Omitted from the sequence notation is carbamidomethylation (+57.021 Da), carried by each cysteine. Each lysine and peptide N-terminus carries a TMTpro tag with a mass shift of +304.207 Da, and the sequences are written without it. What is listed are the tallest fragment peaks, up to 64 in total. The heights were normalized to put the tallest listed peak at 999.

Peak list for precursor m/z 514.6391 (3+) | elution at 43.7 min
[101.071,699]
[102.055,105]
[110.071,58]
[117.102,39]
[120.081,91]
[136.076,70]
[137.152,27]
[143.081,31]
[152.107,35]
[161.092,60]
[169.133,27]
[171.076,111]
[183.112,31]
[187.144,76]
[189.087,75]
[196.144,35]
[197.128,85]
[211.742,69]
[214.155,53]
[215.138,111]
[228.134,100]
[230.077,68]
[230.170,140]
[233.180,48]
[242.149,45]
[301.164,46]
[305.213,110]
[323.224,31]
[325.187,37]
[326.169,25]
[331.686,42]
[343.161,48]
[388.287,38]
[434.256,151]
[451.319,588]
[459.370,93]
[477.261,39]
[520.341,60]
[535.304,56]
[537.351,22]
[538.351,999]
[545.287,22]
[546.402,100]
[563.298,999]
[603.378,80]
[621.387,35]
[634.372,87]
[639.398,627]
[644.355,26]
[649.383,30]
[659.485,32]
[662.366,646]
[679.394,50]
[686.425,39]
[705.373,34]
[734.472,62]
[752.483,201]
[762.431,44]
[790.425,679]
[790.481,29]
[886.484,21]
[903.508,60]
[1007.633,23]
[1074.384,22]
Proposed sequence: EEVQLTSK (99%)
Elemental formula: C55[13C]14H118N12[15N]4O22; Calculated mass: 1540.8958 Da; Precursor error: -0.2 ppm; Share of listed intensity explained: 81%; Backbone bonds with an ion: 7 of 7; Measured neutral mass: 1540.895 Da; Residues whose order the peaks leave open: none
Peak labels:
ion	m/z
immonium Q	101.071
immonium E	102.055
internal TS-CO	161.092
internal TS-H2O	171.076
internal LT-CO	187.144
internal TS	189.087
internal LT-H2O	197.128
internal QL-CO	214.155
internal LT	215.138
internal VQ	228.134
internal QL	242.149
cleaved tag	305.213
b1	434.256
y1	451.319
y2-H2O	520.341
a2	535.304
y2	538.351
b2-H2O	545.287
b2	563.298
y3-H2O	621.387
a3	634.372
y3	639.398
b3-H2O	644.355
b3	662.366
y4-H2O	734.472
y4	752.483
a4	762.431
b4	790.425
b5-NH3	886.484
b5	903.508

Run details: Sample from Homo sapiens. Experimental condition: run type: fraction series; extract: whole proteome (no phospho-enrichment); tmt channels: vehicle (DMSO) or ALK inhibitor (AL1), monoculture or coculture with fibroblasts, 4 replicates each; fraction: 11. Proteins were proteolysed with trypsin. Data were collected with HCD fragmentation on Q Exactive.